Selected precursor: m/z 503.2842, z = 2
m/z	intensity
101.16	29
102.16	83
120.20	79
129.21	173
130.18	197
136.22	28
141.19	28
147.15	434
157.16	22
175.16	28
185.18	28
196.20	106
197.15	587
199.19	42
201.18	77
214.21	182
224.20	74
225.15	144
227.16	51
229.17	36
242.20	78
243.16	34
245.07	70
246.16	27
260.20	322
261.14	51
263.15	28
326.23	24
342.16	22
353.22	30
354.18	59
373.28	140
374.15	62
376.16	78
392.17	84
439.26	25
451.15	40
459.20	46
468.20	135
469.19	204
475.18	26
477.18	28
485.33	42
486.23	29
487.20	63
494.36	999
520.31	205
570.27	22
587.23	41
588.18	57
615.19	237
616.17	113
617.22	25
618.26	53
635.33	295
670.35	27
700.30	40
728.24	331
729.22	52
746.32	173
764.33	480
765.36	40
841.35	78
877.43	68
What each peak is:
y(1) +K: 147.15
y(2) +I: 260.20
y(3) +L: 373.28
y(4) +F: 520.31
y(5) +D: 635.33
y(6) +E: 764.33
y(7) +L: 877.43
y(7)++: 439.26
b(4): 486.23
b(6) +FL: 746.32
b(2)-H2O: 224.20
b(2)-NH3: 225.15
b(3)-H2O: 353.22
b(3)-NH3: 354.18
b(4)-H2O: 468.20
b(4)-NH3: 469.19
b(5)-H2O: 615.19
b(7)-H2O: 841.35
a(2): 214.21
precursor-H2O++: 494.36
Imm-F: 120.20
b(5)-H2O isotope: 616.17
y(6) isotope: 765.36
Peptide call: QLEDFLIK (0.99)
PTMs: none
Elemental formula: C47H76N10O14
Precursor error: -0.4 ppm
Explained intensity: 61%
Bonds covered: 7 of 7
Neutral mass: 1004.554 Da

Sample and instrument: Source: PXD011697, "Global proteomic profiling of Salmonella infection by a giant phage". The material is from Salmonella phage SPN3US. The study asks whether mass spectrometry can characterise the proteome of the giant Salmonella phage SPN3US during liquid infection of Salmonella Typhimurium. Cultures were infected with phage or mock-infected with buffer and sampled at several time points after infection. Whole-cell proteins were separated by SDS-PAGE and each lane was cut into slices for LC-MS/MS. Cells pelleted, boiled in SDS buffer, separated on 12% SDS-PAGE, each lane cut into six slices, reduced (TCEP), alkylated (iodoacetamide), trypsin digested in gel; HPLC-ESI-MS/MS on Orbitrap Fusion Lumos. Conditions of this sample: material: cells; medium: M9CA medium with glucose. Protein digestion was performed with trypsin. Analysis was carried out on Orbitrap Fusion Lumos. The fragment scans are low resolution (about ±0.5 m/z).